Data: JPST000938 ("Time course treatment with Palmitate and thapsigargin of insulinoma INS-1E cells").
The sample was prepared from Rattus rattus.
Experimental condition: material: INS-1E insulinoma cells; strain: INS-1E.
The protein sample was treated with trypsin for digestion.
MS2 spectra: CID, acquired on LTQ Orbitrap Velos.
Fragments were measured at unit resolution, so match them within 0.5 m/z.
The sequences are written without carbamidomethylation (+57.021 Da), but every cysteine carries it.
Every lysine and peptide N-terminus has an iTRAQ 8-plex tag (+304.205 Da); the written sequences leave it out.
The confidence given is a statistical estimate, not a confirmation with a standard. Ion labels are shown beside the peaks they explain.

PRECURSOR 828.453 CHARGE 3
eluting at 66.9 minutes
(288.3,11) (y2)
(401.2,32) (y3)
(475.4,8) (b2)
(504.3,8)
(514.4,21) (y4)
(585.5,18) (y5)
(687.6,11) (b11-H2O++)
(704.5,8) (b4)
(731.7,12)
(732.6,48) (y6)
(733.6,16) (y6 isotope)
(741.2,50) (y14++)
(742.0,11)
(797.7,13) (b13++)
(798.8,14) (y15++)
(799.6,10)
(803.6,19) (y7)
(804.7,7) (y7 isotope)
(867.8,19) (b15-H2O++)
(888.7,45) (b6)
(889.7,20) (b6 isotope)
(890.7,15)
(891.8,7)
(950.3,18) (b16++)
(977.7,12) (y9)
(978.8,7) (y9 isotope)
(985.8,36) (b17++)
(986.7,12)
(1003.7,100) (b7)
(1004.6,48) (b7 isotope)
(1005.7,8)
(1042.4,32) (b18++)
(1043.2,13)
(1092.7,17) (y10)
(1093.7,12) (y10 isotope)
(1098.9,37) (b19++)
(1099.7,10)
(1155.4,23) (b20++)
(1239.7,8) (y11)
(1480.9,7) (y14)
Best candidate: GIQTLADPGSFDSSAFALLLR
Probability correct: 99%
Modified residues: only the fixed ones | Elemental formula: C105[13C]7H179N28[15N]O34 | Monoisotopic mass: 2482.3374 Da | Backbone bonds with an ion: 15 of 20 | Protein match: COMM domain-containing protein 3 (Commd3, Q6P9U3) | Location: 10-30 | Order not shown by the fragments: G1-I2, Q3-T4, L5-A6, P8-S10